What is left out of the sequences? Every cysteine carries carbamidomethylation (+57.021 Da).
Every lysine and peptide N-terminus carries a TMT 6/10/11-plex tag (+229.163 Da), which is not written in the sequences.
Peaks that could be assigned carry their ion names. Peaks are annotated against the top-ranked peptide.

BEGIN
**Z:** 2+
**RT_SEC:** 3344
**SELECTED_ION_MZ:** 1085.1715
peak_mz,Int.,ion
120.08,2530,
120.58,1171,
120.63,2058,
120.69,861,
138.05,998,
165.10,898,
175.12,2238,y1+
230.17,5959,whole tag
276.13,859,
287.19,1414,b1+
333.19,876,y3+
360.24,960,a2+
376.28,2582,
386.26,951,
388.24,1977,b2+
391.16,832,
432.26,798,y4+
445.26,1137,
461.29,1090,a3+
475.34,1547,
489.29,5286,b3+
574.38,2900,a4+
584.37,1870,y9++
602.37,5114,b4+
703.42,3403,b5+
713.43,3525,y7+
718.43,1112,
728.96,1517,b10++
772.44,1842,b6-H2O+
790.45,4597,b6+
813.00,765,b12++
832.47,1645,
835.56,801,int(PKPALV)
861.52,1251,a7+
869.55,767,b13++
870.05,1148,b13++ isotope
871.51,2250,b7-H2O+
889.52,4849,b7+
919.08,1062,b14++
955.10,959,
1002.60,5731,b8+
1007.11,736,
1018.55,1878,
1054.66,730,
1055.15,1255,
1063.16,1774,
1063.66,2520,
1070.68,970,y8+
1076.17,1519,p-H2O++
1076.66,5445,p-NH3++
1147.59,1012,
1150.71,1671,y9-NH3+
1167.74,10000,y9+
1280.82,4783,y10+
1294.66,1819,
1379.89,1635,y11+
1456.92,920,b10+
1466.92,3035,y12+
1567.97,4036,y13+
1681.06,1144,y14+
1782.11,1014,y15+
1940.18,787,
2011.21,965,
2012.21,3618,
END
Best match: GTTITSVLPKPALVASR (near certain, 99%)
Modified residues: only the fixed ones; Molecular formula: C92[13C]8H175N23[15N]2O27; Theoretical neutral mass: 2168.3298 Da; Share of listed intensity explained: 73%; Bond coverage: 14 of 16; Protein match: Carbamoyl-phosphate synthase [ammonia], mitochondrial (Cps1, Q8C196); Protein positions: 403-419; Organism: Mus musculus; Precursor neutral mass: 2168.328 Da; Order not fixed by the main ion series: P11-A12, A15-S16

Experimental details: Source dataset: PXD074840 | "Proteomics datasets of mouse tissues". The specimen is from Mus musculus. Experimental condition: strain: C57BL/6N; sex: male and female mixed in TMT set. The protease used was trypsin. Peptides were fragmented with HCD and the spectra were recorded on Orbitrap Exploris 240.